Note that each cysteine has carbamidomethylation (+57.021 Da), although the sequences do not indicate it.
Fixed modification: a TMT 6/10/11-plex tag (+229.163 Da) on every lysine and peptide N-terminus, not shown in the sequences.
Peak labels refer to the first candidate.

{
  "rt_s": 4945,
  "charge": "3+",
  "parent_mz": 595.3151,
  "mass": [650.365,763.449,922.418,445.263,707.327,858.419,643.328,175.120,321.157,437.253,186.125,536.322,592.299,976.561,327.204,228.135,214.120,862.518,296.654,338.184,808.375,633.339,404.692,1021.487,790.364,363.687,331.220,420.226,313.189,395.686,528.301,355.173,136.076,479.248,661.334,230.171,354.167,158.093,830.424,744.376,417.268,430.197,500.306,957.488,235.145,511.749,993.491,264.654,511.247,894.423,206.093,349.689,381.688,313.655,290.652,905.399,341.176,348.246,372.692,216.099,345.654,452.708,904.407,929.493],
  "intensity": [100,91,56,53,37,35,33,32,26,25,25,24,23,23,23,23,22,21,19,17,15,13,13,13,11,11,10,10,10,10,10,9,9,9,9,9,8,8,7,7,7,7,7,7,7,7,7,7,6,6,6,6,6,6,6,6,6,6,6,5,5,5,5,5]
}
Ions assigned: 175.120 y1 +R; 338.184 y2 +Y; 437.253 y3 +V; 536.322 y4 +V; 650.365 y5 +N; 763.449 y6 +I; 862.518 y7 +V; 976.561 y8 +N; 331.220 b1 +T; 445.263 b2 +N; 592.299 b3 +M[Oxidation]; 707.327 b4 +D; 808.375 b5 +T; 922.418 b6 +N; 1021.487 b7 +V; 158.093 y1-NH3; 321.157 y2-NH3; 420.226 y3-NH3; 633.339 y5-NH3; 661.334 y11-H2O++; 528.301 b3-CH4SO; 643.328 b4-CH4SO; 744.376 b5-CH4SO; 790.364 b5-H2O; 858.419 b6-CH4SO; 904.407 b6-H2O; 905.399 b6-NH3; 957.488 b7-CH4SO; 417.268 a2; 894.423 a6; 993.491 a7; 186.125 int(NV-CO); 214.120 int(NV); 216.099 int(TN); 228.135 int(IN); 313.189 int(NVV); 327.204 int(NVI); 430.197 int(DTNV); 136.076 Imm-Y; 230.171 tag ion
Best hit: TNM[Oxidation]DTNVINVVYR (confidence 0.99)
PTMs: oxidation on M3; Calculated monoisotopic mass: 1782.9137 Da; Error: +5.5 ppm; Intensity explained: 83%; Bonds covered: 12 of 12; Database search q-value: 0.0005; Taxon: Desulfitobacterium hafniense; Measured neutral mass: 1782.923 Da; Termini: one end was not made by the enzyme; Order taken from the database: none

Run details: In terms of species, the sample is from Desulfitobacterium hafniense DCB-2. The sample: strain: DCB-2; material: cells; extract: OFF-Gel peptide fraction; fraction: 03. Proteins were subjected to digestion with trypsin. For these measurements the instrument was Orbitrap Fusion Lumos and fragmentation was done by HCD.